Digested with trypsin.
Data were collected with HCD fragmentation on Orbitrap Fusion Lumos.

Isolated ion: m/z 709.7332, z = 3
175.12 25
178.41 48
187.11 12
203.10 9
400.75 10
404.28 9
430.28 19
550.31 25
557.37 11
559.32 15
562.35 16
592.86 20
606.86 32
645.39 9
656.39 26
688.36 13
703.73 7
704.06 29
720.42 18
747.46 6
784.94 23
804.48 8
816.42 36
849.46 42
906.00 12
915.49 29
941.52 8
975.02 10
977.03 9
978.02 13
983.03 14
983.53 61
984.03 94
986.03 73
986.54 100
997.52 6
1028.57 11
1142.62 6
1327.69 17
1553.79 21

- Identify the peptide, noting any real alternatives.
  {"[TMTpro]-LRPEGQNLVQEELAAR": "99%"}

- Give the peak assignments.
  [(175.12, "y1"), (400.75, "b4++"), (430.28, "y4"), (550.31, "b7++"), (557.37, "b2-NH3"), (559.32, "y5"), (606.86, "b8++"), (656.39, "b9++"), (688.36, "y6"), (703.73, "p-H2O+++"), (704.06, "p-NH3+++"), (720.42, "b10++"), (784.94, "b11++"), (816.42, "y7"), (849.46, "b12++"), (906.00, "b13++"), (915.49, "y8"), (941.52, "b14++"), (1028.57, "y9"), (1142.62, "y10"), (1327.69, "y12"), (1553.79, "y14")]

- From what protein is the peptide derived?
  tRNA-dihydrouridine(47) synthase [NAD(P)(+)]-like (DUS3L, Q96G46), residues 184 to 199.

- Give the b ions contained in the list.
  b4, b7, b8, b9, b10, b11, b12, b13 and b14.

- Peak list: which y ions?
  y1, y4, y5, y6, y7, y8, y9, y10, y12 and y14.